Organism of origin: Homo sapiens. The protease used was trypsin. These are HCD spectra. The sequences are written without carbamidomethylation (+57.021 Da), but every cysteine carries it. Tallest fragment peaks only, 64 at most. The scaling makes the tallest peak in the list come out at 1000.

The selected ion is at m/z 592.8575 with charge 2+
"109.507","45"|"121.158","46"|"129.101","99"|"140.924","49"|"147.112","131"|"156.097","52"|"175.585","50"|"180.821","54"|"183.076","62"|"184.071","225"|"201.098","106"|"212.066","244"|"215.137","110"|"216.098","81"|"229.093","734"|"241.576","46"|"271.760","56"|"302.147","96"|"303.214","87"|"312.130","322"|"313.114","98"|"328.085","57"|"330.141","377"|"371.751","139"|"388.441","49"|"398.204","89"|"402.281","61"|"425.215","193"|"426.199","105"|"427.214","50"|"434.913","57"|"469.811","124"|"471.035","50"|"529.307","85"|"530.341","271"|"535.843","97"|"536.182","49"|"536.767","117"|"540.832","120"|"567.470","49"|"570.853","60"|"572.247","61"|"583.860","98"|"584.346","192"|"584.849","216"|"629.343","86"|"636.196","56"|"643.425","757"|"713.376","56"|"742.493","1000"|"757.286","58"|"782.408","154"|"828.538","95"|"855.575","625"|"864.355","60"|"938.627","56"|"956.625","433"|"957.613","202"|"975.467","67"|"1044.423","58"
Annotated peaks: y1 at 147.112; y2 at 303.214; y3 at 402.281; y4 at 530.341; y5 at 643.425; y6 at 742.493; y6²⁺ at 371.751; y7 at 855.575; y8 at 956.625; y9²⁺ at 535.843; b2 at 229.093; b3 at 330.141; y1-H2O at 129.101; y8-H2O²⁺ at 469.811; b2-NH3 at 212.066; b3-H2O at 312.130; b3-NH3 at 313.114; b4-H2O at 425.215; b4-NH3 at 426.199; a2 at 201.098; a3 at 302.147; precursor-H2O²⁺ at 583.860; precursor-NH3²⁺ at 584.346; internal-TL at 215.137; internal-NT at 216.098; precursor-NH3²⁺ M+1 at 584.849
Top hit: NNTLVLQVRK
Certainty: secure
Modifications: none | Calculated mass: 1183.7037 Da | Precursor mass error: -2.7 ppm | Intensity explained: 73% | Bonds covered: 9 of 9 | Source protein: Titin (TTN, Q8WZ42) | Position in protein: 9229-9238 | Neutral mass: 1183.700 Da | Order not fixed by the main ion series: none